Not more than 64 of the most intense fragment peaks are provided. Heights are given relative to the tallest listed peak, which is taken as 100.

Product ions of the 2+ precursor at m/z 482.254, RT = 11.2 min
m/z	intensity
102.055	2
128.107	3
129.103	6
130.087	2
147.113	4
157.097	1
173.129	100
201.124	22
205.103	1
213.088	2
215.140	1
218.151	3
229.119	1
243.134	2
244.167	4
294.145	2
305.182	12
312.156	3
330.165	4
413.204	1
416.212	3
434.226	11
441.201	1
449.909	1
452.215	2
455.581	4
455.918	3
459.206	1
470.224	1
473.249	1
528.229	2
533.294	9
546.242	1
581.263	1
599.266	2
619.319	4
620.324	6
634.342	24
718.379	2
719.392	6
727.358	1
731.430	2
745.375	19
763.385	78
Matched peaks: 147.113: y_1, 218.151: y_2, 305.182: y_3, 434.226: y_4, 533.294: y_5, 634.342: y_6, 763.385: y_7, 201.124: b_2, 330.165: b_3, 129.103: y_1-18, 130.087: y_1-17, 416.212: y_4-18, 745.375: y_7-18, 312.156: b_3-18, 413.204: b_4-18, 173.129: a_2, 473.249: prec-18^2+, 215.140: IE-28 internal, 229.119: VE internal, 243.134: IE internal, 459.206: ETVE internal, 102.055: immonium E
Candidate peptides:
#1 SIETVESAK	0.99
Molecular formula: C40H70N10O17
Share of listed intensity explained: 85%
Bonds covered: 7 of 8
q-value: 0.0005
Protein: ATP/GTP-binding site motif A (P-loop):ABC transporter:AAA ATPase (MMP1630, Q6LWS6)
Location: 364-372
Species: Methanococcus maripaludis
Measured neutral mass: 962.493 Da
Residues the ladder does not order: S1-I2

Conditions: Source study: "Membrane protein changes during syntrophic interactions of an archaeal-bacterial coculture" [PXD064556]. Species listed for the study: Nitratidesulfovibrio vulgaris str. Hildenborough and Methanococcus maripaludis S2. Sample conditions: treatment: monoculture; material: whole cells; medium: CCMA medium, anaerobic, 37 °C; time: stationary phase. Digestion: trypsin. Data were collected with HCD fragmentation on Orbitrap Exploris 480.